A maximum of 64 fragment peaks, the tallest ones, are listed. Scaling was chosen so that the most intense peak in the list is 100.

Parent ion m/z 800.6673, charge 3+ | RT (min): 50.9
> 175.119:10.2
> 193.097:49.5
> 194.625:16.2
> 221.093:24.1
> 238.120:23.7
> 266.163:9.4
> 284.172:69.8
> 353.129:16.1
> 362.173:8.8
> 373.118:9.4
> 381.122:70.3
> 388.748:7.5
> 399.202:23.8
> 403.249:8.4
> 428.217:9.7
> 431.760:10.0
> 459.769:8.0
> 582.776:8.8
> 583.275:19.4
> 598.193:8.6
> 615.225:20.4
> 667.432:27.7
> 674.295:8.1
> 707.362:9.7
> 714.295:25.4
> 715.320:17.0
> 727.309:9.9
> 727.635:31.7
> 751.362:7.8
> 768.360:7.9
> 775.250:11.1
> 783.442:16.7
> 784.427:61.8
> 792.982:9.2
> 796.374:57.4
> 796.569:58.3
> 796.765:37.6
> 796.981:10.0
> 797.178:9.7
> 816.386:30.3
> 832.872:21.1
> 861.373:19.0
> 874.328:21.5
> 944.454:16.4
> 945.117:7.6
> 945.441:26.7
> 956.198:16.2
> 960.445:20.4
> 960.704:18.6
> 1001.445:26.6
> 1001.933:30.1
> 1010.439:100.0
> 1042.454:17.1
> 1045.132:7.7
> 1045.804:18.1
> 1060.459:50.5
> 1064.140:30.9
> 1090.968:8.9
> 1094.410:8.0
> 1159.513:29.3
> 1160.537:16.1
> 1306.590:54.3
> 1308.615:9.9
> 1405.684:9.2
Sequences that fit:
1) GYC[+57.0215]PDC[+57.0215]NQVFVDETSTQN[+0.9840]HK [almost certain]
Modified residues: carbamidomethylation on C3, carbamidomethylation on C6 and deamidation on N18; Matched intensity: 46%; Organism: Homo sapiens; Stretches of unproven order: G1-Y2, P4-Q8, T14-Q17, H19-K20
Identified fragments: 1010.439 is y17(2+), 381.122 is b3, 284.172 is y2, 1306.590 is y11, 1060.459 is y9, 193.097 is a2, 816.386 is y7, 1001.933 is y17-17(2+), 1159.513 is y10, 945.441 is y8, 1001.445 is y17-18(2+), 221.093 is b2, 399.202 is y3, 1042.454 is y9-18, 353.129 is a3, 727.309 is y18(3+), 373.118 is internal C[+57.0215]PD, 266.163 is y2-18, 1405.684 is y12, 362.173 is internal FVD, 1094.410 is b9

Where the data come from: Taxon: Homo sapiens. Sample conditions: strain: U2OS; treatment: hydroxyurea; time: 24 h; extract: His10-SUMO-2 conjugate purification (denaturing). Digestion was done with trypsin. Fragmentation technique: HCD.